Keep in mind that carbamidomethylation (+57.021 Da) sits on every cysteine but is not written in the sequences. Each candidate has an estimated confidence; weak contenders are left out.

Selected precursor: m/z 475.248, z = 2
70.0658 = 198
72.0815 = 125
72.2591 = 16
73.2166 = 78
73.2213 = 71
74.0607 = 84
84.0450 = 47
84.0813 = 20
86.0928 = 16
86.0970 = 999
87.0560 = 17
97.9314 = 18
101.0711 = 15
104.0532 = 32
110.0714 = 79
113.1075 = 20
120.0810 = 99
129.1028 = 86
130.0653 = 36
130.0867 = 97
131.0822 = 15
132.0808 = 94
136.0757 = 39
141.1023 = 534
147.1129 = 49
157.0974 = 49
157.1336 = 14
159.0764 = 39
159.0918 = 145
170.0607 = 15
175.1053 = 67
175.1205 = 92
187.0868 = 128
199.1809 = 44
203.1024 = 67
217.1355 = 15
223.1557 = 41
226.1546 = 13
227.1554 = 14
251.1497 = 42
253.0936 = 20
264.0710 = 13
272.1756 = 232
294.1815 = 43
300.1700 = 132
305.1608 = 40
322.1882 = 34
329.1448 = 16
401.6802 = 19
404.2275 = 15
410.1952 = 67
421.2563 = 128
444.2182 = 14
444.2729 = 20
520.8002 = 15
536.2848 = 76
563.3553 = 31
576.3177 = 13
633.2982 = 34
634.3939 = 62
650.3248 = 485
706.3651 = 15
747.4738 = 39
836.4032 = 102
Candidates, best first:
#1 LWNDVFR [very high]
Mods: none; Elemental formula: C45H64N12O11; Intensity explained: 53%; Bond coverage: 6 of 6; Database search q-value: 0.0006; Observed mass: 948.481 Da; Order taken from the database: none
Annotated peaks: 72.0815 is imm. V, 86.0970 is imm. L/I, 87.0560 is imm. N, 120.0810 is imm. F, 159.0918 is imm. W, 175.1205 is y1, 272.1756 is a2, 300.1700 is b2, 305.1608 is y2-NH3, 322.1882 is y2, 329.1448 is int. NDV, 404.2275 is y3-NH3, 410.1952 is y6-NH3^2, 421.2563 is y3, 536.2848 is y4, 633.2982 is y5-NH3, 650.3248 is y5, 836.4032 is y6

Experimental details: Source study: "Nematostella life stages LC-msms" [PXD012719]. Sample origin: Nematostella vectensis. The proteins underwent trypsin digestion. Fragmentation: HCD; instrument: Q Exactive.